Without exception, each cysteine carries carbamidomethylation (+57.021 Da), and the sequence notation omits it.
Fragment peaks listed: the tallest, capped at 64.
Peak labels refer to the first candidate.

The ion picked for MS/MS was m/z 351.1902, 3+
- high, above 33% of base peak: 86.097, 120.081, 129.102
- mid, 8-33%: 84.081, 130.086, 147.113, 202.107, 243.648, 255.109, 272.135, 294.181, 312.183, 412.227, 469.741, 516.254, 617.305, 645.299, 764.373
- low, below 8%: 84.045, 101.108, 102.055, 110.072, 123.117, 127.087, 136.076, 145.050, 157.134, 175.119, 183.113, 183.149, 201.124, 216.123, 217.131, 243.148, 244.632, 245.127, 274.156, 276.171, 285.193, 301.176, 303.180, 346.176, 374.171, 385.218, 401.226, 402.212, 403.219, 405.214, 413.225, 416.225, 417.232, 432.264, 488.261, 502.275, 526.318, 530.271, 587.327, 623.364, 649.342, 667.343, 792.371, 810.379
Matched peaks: 147.113 -> y1 | 294.181 -> y2 | 667.343 -> y5 | 412.227 -> y6²⁺ | 469.741 -> y7²⁺ | 385.218 -> b3 | 129.102 -> y1-H2O | 130.086 -> y1-NH3 | 276.171 -> y2-H2O | 405.214 -> y3-H2O | 403.219 -> y6-H2O²⁺ | 201.124 -> a2 | 217.131 -> internal-PF-CO | 245.127 -> internal-PF | 272.135 -> internal-DR | 374.171 -> internal-PFE | 401.226 -> internal-RPF | 516.254 -> internal-DRPF | 530.271 -> internal-RPFE | 84.045 -> imm E-H2O | 84.081 -> imm K-NH3 | 86.097 -> imm L/I | 101.108 -> imm K | 102.055 -> imm E | 120.081 -> imm F
Best match: LDRPFEFK
Estimated confidence: 99%
Other candidates: n/a
PTMs: none | Monoisotopic mass: 1050.5498 Da | Residues the ladder does not order: P4-E6

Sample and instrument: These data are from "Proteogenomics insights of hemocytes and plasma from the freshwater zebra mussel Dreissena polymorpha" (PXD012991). Sample: Dreissena polymorpha. Proteins were cut into peptides with trypsin. MS used: Q Exactive.